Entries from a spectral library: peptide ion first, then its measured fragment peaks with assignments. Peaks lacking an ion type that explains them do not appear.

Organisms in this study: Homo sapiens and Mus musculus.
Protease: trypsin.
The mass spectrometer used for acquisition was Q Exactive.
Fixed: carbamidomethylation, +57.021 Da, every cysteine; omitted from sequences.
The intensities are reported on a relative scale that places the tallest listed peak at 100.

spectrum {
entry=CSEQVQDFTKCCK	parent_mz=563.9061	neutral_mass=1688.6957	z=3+
                mz relative abundance                ion
========================================================
          120.0805                 63              imm F
          129.1021                100             y1-H2O
          130.0863                 21             y1-NH3
          133.0427                 80                 a1
          147.1123                 28                 y1
          200.1383                 23         int(QV-CO)
          220.0737                 64                 a2
          228.1328                 23            int(QV)
          240.0972                 28        int(EQ-H2O)
          244.0916                 23            int(QD)
          248.0692                 37                 b2
          258.1074                 31            int(EQ)
          307.1421                 24                 y2
          359.1008                 28             b3-H2O
          377.1103                 19                 b3
          422.1944                 37               y6^2
          449.1630                 18             y3-H2O
          467.1707                 55                 y3
          487.1574                 22             b4-H2O
          505.1675                 26                 b4
          534.7327                 29           y8-H2O^2
          535.2277                 60           y8-NH3^2
          543.7359                 29               y8^2
          593.2758                 39               y9^2
          595.2705                 26                 y4
          604.2365                 15                 b5
          648.2962                 24          y10-H2O^2
          648.7874                 61          y10-NH3^2
          678.3127                 19             y5-H2O
          696.3168                 41                 y5
          713.3143                 19          y11-NH3^2
          765.3375                 36              y12^2
          843.3829                 38                 y6
          958.4117                 78                 y7
         1069.4420                 23             y8-NH3
         1086.4786                 37                 y8
         1185.5342                 21                 y9
}
Match probability: 99%